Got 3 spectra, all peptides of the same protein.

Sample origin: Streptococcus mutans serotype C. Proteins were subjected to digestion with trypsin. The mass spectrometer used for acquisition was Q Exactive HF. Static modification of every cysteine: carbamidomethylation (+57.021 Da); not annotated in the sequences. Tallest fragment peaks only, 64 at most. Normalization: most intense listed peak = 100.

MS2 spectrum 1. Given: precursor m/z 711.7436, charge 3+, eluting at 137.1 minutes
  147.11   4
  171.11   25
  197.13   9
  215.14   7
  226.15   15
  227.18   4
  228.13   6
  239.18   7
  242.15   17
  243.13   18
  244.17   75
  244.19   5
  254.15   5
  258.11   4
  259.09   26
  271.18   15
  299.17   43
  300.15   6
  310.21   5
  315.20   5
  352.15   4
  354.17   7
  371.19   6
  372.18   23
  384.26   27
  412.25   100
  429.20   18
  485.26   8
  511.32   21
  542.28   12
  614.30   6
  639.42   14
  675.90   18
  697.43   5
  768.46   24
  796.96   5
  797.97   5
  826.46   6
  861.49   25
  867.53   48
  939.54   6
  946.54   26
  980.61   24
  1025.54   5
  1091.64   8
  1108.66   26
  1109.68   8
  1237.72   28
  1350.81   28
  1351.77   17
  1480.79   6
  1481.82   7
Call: AGIGIEEILEQIVEKVPAPK
Probability: 0.99
Competing matches: none in contention
Matched peaks:
147.11 y1 +K
244.17 y2 +P
315.20 y3 +A
511.32 y5 +VP
639.42 y6 +K
768.46 y7 +E
867.53 y8 +V
980.61 y9 +I
1108.66 y10 +Q
1237.72 y11 +E
1350.81 y12 +L
675.90 y12 2+
796.96 y14 2+ +EI
946.54 y17 2+ +GIE
242.15 b3 +AGI
299.17 b4 +G
412.25 b5 +I
1025.54 b10
861.49 b16 2+
226.15 y2-H2O
1091.64 y10-NH3
271.18 a4
384.26 a5
171.11 int. GI
197.13 int. VP
215.14 int. IE-CO
227.18 int. IL
228.13 int. GIG
243.13 int. IE
258.11 int. EQ
259.09 int. EE
300.15 int. GIE
371.19 int. LEQ
372.18 int. IEE
429.20 int. GIEE
485.26 int. IEEI

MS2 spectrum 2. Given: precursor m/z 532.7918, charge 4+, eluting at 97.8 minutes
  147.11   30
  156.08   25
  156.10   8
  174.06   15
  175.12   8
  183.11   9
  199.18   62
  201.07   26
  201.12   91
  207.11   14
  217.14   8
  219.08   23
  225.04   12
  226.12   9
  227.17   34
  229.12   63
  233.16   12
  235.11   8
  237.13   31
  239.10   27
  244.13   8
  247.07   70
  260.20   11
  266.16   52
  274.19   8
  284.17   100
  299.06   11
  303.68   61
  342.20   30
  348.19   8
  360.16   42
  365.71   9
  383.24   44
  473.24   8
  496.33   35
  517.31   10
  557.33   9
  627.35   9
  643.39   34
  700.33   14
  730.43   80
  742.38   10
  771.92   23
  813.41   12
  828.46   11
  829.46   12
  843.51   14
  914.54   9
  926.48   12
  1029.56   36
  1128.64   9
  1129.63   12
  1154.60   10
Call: MDILLNGDKVDALSFIVHK
Probability: 0.99
Competing matches: none in contention
Matched peaks:
147.11 y1 +K
284.17 y2 +H
383.24 y3 +V
496.33 y4 +I
643.39 y5 +F
730.43 y6 +S
365.71 y6 2+
843.51 y7 +L
914.54 y8 +A
1029.56 y9 +D
1128.64 y10 +V
771.92 y14 2+
828.46 y15 2+ +L
247.07 b2 +MD
360.16 b3 +I
473.24 b4 +L
266.16 y2-H2O
219.08 a2
183.11 int. LS-H2O
199.18 int. IL-CO
201.12 int. LS
207.11 int. SF-CO
227.17 int. IL
229.12 int. DI
235.11 int. SF
237.13 int. VH
244.13 int. DK
342.20 int. DIL
348.19 int. LSF

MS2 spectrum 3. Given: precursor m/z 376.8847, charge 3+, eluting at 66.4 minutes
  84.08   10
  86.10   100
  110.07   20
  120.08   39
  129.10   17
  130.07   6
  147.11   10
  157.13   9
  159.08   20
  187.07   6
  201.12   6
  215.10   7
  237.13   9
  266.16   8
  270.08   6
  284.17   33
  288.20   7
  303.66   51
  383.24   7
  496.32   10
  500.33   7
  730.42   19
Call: VDALSFIVHK
Probability: 0.99
Competing matches: none in contention
Matched peaks:
147.11 y1 +K
284.17 y2 +H
383.24 y3 +V
496.32 y4 +I
215.10 b2 +VD
129.10 y1-H2O
266.16 y2-H2O
159.08 int. DA-CO
187.07 int. DA
201.12 int. LS
237.13 int. VH
84.08 K-NH3 immonium
86.10 L/I immonium
110.07 H immonium
120.08 F immonium

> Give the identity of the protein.
Elongation factor 4 (lepA, Q8DTF3).

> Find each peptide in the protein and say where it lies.
AGIGIEEILEQIVEKVPAPK (174-193), MDILLNGDKVDALSFIVHK (493-511), VDALSFIVHK (502-511).

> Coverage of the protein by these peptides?
6% (39 of 611 residues).